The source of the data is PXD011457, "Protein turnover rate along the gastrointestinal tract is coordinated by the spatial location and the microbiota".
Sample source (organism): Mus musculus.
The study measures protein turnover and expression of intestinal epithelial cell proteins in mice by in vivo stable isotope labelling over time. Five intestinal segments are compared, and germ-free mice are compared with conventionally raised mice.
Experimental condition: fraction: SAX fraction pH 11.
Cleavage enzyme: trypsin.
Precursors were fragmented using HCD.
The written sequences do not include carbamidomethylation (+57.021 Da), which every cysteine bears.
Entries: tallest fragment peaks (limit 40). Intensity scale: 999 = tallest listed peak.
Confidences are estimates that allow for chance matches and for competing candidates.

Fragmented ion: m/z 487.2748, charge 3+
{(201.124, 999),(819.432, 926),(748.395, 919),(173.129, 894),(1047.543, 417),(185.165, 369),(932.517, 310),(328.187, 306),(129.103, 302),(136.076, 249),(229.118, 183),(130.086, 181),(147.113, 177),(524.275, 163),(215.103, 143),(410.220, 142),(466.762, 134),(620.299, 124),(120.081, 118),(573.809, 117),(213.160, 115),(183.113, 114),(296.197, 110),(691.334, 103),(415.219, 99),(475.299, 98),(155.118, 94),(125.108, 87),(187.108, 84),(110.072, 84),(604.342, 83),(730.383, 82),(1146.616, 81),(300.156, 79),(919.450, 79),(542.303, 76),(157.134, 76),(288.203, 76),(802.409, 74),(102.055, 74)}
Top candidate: LSLVDLAGSERATK
Confidence: confident
Mods: none
Monoisotopic mass: 1458.8042 Da
Mass error: -1.1 ppm
Bond coverage: 9 of 13
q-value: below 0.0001
Protein match: Kinesin family member 13B (Kif13b, A0A286YCV9)
Measured neutral mass: 1458.803 Da
Annotation:
* 147.113 = y_1+
* 475.299 = y_4+
* 604.342 = y_5+
* 748.395 = y_7+
* 819.432 = y_8+
* 410.220 = y_8++
* 932.517 = y_9+
* 466.762 = y_9++
* 1047.543 = y_10+
* 524.275 = y_10++
* 1146.616 = y_11+
* 573.809 = y_11++
* 201.124 = b_2+
* 129.103 = y_1-H2O+
* 130.086 = y_1-NH3+
* 730.383 = y_7-H2O+
* 802.409 = y_8-NH3+
* 183.113 = b_2-H2O+
* 296.197 = b_3-H2O+
* 173.129 = a_2+
* 185.165 = internal LV-CO
* 187.108 = internal VD-CO
* 213.160 = internal LV
* 215.103 = internal VD
* 229.118 = internal DL
* 300.156 = internal DLA
* 328.187 = internal LVD
* 415.219 = internal SLVD
* 102.055 = imm. E